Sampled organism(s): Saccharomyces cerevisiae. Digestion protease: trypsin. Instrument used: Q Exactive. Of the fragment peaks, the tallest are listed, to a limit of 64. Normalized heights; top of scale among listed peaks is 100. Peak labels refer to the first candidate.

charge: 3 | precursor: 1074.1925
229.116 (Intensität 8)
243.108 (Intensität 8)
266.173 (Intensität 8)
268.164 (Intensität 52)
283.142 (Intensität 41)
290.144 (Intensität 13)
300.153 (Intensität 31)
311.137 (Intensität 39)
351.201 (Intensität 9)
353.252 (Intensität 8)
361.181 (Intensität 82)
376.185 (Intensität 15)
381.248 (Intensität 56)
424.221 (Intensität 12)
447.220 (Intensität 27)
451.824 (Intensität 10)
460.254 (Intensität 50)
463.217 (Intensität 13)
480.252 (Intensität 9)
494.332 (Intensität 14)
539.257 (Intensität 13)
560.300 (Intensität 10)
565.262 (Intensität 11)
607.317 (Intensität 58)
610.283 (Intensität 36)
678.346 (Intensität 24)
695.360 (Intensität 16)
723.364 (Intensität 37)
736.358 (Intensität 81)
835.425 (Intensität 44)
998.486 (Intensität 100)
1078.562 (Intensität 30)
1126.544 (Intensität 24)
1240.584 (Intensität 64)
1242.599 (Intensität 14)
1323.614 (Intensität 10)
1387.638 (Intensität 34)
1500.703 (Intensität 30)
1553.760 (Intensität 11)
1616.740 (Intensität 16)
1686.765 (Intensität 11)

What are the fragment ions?
229.116	internal LD
243.108	internal NQ
268.164	internal PVA
283.142	a2
290.144	y2
300.153	internal LDA
311.137	b2
361.181	y3
376.185	internal FLD
381.248	internal ALPV
424.221	b3
447.220	internal FLDA
460.254	y4
494.332	internal PVALL
607.317	y5
610.283	b5
723.364	b6
736.358	y6
835.425	y7
998.486	y8
1126.544	y9
1240.584	y10
1500.703	y12
1686.765	y14

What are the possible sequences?
YFLDALPVALLGM(+15.99)NADLM(+15.99)NQYVEFVADR - 99%

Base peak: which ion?
Peak m/z 998.486 -> y8: the last 8 residues (YVEFVADR), charge 1+.

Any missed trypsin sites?
None present.

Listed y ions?
y2, y3, y4, y5, y6, y7, y8, y9, y10, y12 and y14.